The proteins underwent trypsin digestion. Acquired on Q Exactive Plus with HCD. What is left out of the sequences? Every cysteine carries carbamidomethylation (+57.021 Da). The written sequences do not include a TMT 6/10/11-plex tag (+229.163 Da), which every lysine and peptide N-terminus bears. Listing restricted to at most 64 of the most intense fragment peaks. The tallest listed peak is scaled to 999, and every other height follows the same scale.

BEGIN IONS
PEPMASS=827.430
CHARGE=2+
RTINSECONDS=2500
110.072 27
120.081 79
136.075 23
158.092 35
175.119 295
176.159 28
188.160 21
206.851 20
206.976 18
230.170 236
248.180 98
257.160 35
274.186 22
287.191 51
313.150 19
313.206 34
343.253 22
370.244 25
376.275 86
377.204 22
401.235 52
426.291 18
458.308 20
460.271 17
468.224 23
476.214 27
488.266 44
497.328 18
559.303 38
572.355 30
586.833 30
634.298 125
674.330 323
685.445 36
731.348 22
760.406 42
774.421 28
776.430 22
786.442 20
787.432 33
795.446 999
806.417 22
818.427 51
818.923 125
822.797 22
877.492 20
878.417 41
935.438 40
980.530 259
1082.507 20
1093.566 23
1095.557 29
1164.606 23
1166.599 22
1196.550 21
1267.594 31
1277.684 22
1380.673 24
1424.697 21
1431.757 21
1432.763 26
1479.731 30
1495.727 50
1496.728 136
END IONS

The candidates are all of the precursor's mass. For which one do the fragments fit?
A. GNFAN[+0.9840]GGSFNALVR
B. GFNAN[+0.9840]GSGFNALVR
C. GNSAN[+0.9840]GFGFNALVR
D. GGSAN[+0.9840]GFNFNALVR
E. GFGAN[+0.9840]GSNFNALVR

C - GNSAN[+0.9840]GFGFNALVR.

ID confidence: 99%
Peak assignments: 175.119 y(1)+ +R | 274.186 y(2)+ +V | 458.308 y(4)+ +AL | 572.355 y(5)+ +N | 980.530 y(9)+ | 1095.557 y(10)+ +N[+0.9840] | 1166.599 y(11)+ +A | 287.191 b(1)+ +G | 401.235 b(2)+ +N | 488.266 b(3)+ +S | 559.303 b(4)+ +A | 674.330 b(5)+ +N[+0.9840] | 731.348 b(6)+ +G | 878.417 b(7)+ +F | 935.438 b(8)+ +G | 1082.507 b(9)+ +F | 1196.550 b(10)+ +N | 1267.594 b(11)+ +A | 1380.673 b(12)+ +L | 1479.731 b(13)+ +V | 158.092 y(1)-NH3+ | 257.160 y(2)-NH3+ | 370.244 y(3)-NH3+ | 460.271 a(3)+ | 818.427 precursor-H2O++ | 818.923 precursor-NH3++ | 120.081 imm(F) | 230.170 cleaved tag